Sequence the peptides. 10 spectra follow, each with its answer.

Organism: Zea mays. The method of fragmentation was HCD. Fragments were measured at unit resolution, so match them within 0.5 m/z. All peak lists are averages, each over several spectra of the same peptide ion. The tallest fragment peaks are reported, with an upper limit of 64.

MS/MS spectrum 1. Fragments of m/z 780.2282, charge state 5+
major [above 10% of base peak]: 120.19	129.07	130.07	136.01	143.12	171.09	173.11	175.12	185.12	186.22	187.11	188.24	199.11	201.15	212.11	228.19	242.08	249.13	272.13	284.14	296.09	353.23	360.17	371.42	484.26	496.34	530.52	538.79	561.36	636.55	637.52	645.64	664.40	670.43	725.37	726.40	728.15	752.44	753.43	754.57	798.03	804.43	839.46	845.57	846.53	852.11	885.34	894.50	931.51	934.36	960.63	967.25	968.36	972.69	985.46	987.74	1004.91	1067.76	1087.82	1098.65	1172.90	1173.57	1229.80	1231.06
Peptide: GFIHTITSQIQTIIGISLIEILSKHSSDEVYLGQR, 90%
Explained peaks:
120.19: imm. F
136.01: imm. Y
175.12: y1
228.19: b4^2+
360.17: y3
636.55: y5
664.40: b12^2+
725.37: y19^3+
885.34: y24-H2O^3+
985.46: b9
987.74: y17^2+
1087.82: y19^2+
1098.65: b10
1172.90: y21^2+

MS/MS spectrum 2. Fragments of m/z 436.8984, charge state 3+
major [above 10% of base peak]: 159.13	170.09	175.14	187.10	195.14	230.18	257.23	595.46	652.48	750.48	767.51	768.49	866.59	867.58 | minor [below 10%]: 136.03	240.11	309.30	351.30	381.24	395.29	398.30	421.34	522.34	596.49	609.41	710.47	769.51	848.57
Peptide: GQAWVN[+0.9840]GHLIGR, 98%
Explained peaks:
159.13: imm. W
175.14: y1
240.11: b3-NH3
257.23: b3
595.46: y5
596.49: y5 isotope
652.48: y6
750.48: y7-NH3
767.51: y7
768.49: y7 isotope
866.59: y8
867.58: y8 isotope

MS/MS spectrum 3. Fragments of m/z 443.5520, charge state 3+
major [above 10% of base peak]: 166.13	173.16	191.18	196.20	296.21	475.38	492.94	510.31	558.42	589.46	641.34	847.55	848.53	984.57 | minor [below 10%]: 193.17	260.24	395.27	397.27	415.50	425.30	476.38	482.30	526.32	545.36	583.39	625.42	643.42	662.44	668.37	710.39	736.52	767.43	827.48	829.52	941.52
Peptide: GGVMHWADSIGAK, 99%
Explained peaks:
173.16: b4^2+
196.20: b3-H2O
415.50: y8-H2O^2+
475.38: y5
476.38: y5 isotope
482.30: b5
492.94: y9^2+
558.42: y10^2+
643.42: y7-H2O
668.37: b6
829.52: y8-H2O
847.55: y8
848.53: y8 isotope
941.52: b9
984.57: y9

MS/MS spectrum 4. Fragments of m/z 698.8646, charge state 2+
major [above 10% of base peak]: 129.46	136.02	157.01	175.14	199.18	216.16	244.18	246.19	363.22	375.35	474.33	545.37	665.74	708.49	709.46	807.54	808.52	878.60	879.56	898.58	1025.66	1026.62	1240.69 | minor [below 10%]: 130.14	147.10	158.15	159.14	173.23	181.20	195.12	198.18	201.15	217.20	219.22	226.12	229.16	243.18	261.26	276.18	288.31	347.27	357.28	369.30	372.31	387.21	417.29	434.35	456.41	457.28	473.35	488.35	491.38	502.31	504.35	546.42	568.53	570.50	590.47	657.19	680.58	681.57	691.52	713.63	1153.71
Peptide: GVSQFAVYAVEAR, 99%
Explained peaks:
136.02: imm. Y
157.01: b2
175.14: y1
216.16: a3
226.12: b3-H2O
229.16: y2-NH3
244.18: b3
246.19: y2
357.28: y3-H2O
372.31: b4
375.35: y3
456.41: y4-H2O
474.33: y4
491.38: a5
502.31: b5-NH3
504.35: y9-H2O^2+
545.37: y5
546.42: y5 isotope
568.53: y10-H2O^2+
590.47: b6
691.52: y6-NH3
708.49: y6
709.46: y6 isotope
807.54: y7
808.52: y7 isotope
878.60: y8
879.56: y8 isotope
1025.66: y9
1026.62: y9 isotope
1153.71: y10
1240.69: y11

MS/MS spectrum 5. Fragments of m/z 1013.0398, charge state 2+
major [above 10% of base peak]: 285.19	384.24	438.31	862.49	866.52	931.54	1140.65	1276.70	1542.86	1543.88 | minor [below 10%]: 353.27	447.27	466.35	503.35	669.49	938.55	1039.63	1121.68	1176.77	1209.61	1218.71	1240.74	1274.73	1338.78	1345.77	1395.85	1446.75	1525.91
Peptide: GINVVPAVGTSVNPSSANVSR, 90%
Explained peaks:
285.19: b3
384.24: b4
466.35: b5-NH3
931.54: y9
1218.71: y12
1525.91: y16-NH3
1542.86: y16
1543.88: y16 isotope

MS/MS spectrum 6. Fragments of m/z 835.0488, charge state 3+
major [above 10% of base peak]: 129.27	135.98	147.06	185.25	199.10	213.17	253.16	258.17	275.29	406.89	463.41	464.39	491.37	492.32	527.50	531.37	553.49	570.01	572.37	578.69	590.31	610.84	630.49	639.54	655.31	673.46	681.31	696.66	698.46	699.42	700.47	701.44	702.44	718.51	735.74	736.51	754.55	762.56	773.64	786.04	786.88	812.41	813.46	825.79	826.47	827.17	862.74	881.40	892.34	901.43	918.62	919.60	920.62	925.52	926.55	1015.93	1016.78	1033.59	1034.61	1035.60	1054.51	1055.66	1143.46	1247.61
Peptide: HDTESELIETTN[+0.9840]VDAEQVTDQK, 95%
Explained peaks:
129.27: y1-H2O
147.06: y1
253.16: b2
275.29: y2
406.89: b7^2+
463.41: b8^2+
491.37: y4
572.37: y5-H2O
590.31: y5
681.31: b6-H2O
699.42: b6
700.47: b6 isotope
701.44: y6-NH3
702.44: y6-NH3 isotope
718.51: y6
735.74: b13^2+
812.41: b7
918.62: y8
925.52: b8
1033.59: y9
1034.61: y9 isotope
1054.51: b9
1055.66: b9 isotope
1247.61: y11

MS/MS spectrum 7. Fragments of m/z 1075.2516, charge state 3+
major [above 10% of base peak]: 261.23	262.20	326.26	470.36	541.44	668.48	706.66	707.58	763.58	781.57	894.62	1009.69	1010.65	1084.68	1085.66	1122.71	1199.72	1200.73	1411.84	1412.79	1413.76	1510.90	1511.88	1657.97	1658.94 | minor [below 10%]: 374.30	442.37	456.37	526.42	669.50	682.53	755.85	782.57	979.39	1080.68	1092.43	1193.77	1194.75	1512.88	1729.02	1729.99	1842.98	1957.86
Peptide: IFLPIDSGVVLLDIAFVPDDPSHGFLLGTR, 90%
Explained peaks:
261.23: b2
374.30: b3
541.44: y5-H2O
682.53: b6-NH3
706.66: y6 or y13^2+
763.58: y7
979.39: y18^2+
1084.68: y10
1085.66: y10 isotope
1092.43: y20^2+
1199.72: y11
1200.73: y11 isotope
1411.84: y13
1412.79: y13 isotope
1510.90: y14
1511.88: y14 isotope
1657.97: y15
1658.94: y15 isotope
1729.02: y16
1729.99: y16 isotope

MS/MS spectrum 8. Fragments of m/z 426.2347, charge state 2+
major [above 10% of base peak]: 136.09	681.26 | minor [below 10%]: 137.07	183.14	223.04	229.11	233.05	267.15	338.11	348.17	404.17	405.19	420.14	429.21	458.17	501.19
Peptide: GLYNAVSK, 90%
Explained peaks:
136.09: imm. Y
404.17: y4
405.19: y4 isotope
420.14: a4
681.26: y6

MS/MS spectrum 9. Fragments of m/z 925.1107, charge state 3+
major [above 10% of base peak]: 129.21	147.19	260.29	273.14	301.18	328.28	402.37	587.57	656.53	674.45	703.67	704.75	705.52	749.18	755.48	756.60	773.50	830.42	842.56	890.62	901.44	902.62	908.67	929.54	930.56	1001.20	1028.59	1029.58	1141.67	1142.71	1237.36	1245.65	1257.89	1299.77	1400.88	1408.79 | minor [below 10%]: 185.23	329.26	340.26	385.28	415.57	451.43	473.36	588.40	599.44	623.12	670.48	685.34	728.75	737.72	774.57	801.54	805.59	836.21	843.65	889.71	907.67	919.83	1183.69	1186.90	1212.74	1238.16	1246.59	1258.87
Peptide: HYTGGASVGASDAAQTSALVSHGSWDLK, 99%
Explained peaks:
129.21: y1-H2O
147.19: y1
260.29: y2
273.14: a2
301.18: b2
402.37: b3
451.43: b10^2+
674.45: b7
755.48: b8-H2O
773.50: b8
774.57: b8 isotope
830.42: b9
836.21: y16^2+
842.56: y7
901.44: b10
929.54: y8
930.56: y8 isotope
1001.20: y20^2+
1028.59: y9
1029.58: y9 isotope
1141.67: y10
1142.71: y10 isotope
1186.90: y25^2+
1212.74: y11
1237.36: y26^2+
1245.65: b14
1246.59: b14 isotope
1257.89: b26^2+
1299.77: y12
1400.88: y13

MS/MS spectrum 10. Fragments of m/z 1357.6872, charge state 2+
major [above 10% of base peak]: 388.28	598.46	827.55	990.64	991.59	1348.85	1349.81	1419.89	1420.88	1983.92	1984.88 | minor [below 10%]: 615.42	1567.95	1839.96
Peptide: FSANVVLGSGDTFAGTSLYAGTPLGPSK, 90%
Explained peaks:
388.28: y4
598.46: y6
827.55: y9
990.64: y10
991.59: y10 isotope
1419.89: y15
1420.88: y15 isotope
1839.96: y19
1983.92: y21
1984.88: y21 isotope